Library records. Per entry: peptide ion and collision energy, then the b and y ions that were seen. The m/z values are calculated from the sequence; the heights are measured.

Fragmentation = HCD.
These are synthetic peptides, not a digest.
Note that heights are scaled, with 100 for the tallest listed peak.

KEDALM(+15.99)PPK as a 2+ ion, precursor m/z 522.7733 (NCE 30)
147.113 5 y1
244.166 18 y2
258.145 6 b2
341.218 100 y3
352.668 6 b6++
373.172 6 b3
401.194 1 b7++
444.209 2 b4
488.254 8 y4
557.293 6 b5
601.338 6 y5
672.375 11 y6
704.328 18 b6
787.402 39 y7
801.381 1 b7
898.434 4 b8
916.444 46 y8

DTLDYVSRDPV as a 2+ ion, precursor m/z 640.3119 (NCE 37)
118.086 1 y1
215.139 74 y2
217.082 79 b2
330.166 29 y3
445.193 27 b4
486.267 15 y4
573.299 100 y5
608.256 4 b5
672.367 79 y6
707.325 1 b6
835.431 86 y7
950.458 87 y8
1063.542 17 y9
1065.485 16 b9
1162.537 1 b10

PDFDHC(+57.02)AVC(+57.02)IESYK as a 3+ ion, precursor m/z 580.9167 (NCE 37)
147.113 100 y1
199.108 11 y3++
213.087 96 b2
306.624 19 b5++
310.176 57 y2
360.155 8 b3
386.640 83 b6++
397.208 88 y3
422.158 40 b7++
471.692 17 b8++
475.182 37 b4
526.251 62 y4
551.708 13 b9++
612.241 43 b5
633.784 22 y10++
639.335 41 y5
691.297 6 y11++
772.272 21 b6
799.365 69 y6
822.345 16 y13++
843.309 36 b7
898.434 32 y7
942.377 33 b8
969.471 32 y8
1102.408 10 b9

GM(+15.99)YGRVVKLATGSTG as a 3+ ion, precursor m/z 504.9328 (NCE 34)
177.087 100 y2
205.064 57 b2
264.119 5 y3
340.663 3 b6++
368.127 3 b3
390.197 5 b7++
422.188 2 y5
454.245 4 b8++
510.787 15 b9++
546.305 10 b10++
573.336 4 y12++
581.250 7 b5
596.829 5 b11++
625.340 10 b12++
654.867 25 y13++
668.856 8 b13++
680.318 18 b6
734.404 4 y8
779.387 63 b7
907.482 10 b8
1020.566 4 b9

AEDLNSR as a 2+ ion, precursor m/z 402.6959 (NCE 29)
175.119 14 y1
201.087 25 b2
262.151 7 y2
316.114 10 b3
376.194 20 y3
489.278 31 y4
604.305 100 y5
733.348 12 y6

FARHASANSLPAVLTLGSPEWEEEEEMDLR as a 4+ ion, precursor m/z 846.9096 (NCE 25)
175.119 37 y1
219.113 6 b2
288.203 61 y2
403.230 25 y3
428.215 19 b8++
471.731 37 b9++
512.948 13 b15+++
528.273 45 b10++
534.270 30 y4
612.318 60 b12++
661.852 100 b13++
663.313 40 y5
670.342 17 b6
718.394 59 b14++
741.379 21 b7
768.918 50 b15++
792.356 57 y6
796.333 56 y12++
853.970 42 b17++
897.487 30 b18++
921.398 49 y7
942.454 21 b9
1010.534 43 b20++
1050.441 48 y8
1055.538 77 b10
1179.483 42 y9
1322.696 17 b13
1365.563 28 y10
1591.658 28 y12

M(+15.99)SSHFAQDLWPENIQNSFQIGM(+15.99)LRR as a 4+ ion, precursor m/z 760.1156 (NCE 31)
175.119 8 y1
235.075 1 b2
403.169 2 b7++
459.166 4 b4
460.682 21 b8++
517.224 1 b9++
562.306 2 y9++
606.234 6 b5
606.981 28 y15+++
610.264 7 b10++
619.327 4 y10++
648.361 1 y5
669.007 2 y16+++
677.271 7 b6
683.356 14 y11++
739.898 6 y12++
796.920 18 y13++
805.330 5 b7
861.441 14 y14++
909.968 100 y15++
920.357 34 b8
1003.007 8 y16++
1033.441 39 b9
1059.549 2 y17++
1219.520 7 b10

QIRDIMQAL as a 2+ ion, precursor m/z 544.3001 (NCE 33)
132.102 93 y1
203.139 47 y2
478.753 12 b8++
513.278 15 b4
626.362 59 b5
757.403 100 b6
885.461 64 b7
956.498 28 b8

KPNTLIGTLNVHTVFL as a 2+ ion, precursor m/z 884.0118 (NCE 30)
132.102 2 y1
226.155 13 b2
279.170 14 y2
340.198 3 b3
413.245 2 b8++
441.246 3 b4
526.809 5 b10++
554.330 16 b5
576.343 4 b11++
616.345 17 y5
644.872 51 b12++
663.893 2 y12++
667.414 23 b6
695.396 100 b13++
714.417 4 y13++
715.414 2 y6
724.435 5 b7
744.930 51 b14++
818.464 50 b15++
819.964 4 y15++
825.483 4 b8
829.457 3 y7
938.567 8 b9
1052.610 9 b10
1100.610 10 y10
1151.678 34 b11
1213.694 8 y11
1288.737 4 b12
1326.778 3 y12

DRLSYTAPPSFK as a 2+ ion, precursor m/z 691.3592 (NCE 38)
147.113 27 y1
272.135 8 b2
294.181 27 y2
368.685 2 b6++
381.213 9 y3
385.219 2 b3
404.203 1 b7++
452.730 3 b8++
472.251 5 b4
478.266 26 y4
501.256 1 b9++
575.319 49 y5
633.846 3 y11++
635.315 8 b5
646.356 4 y6
736.362 29 b6
747.404 2 y7
807.400 100 b7
904.452 3 b8
910.467 1 y8
997.499 2 y9
1088.537 10 b10
1110.583 1 y10
1235.605 1 b11

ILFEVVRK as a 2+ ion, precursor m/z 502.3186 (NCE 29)
147.113 2 y1
227.175 32 b2
303.214 2 y2
315.700 1 y5++
374.244 3 b3
389.235 34 y6++
402.282 7 y3
445.777 20 y7++
501.351 16 y4
503.286 2 b4
630.393 27 y5
777.462 100 y6
857.524 1 b7
890.546 16 y7

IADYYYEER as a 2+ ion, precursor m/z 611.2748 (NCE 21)
175.119 3 y1
185.128 67 b2
300.155 37 b3
304.162 7 y2
380.169 1 y5++
433.204 11 y3
461.701 2 y6++
463.219 13 b4
519.214 5 y7++
554.733 3 y8++
596.267 43 y4
626.282 11 b5
759.331 52 y5
789.345 3 b6
918.388 2 b7
922.394 27 y6
1037.421 100 y7
1047.431 1 b8
1108.458 36 y8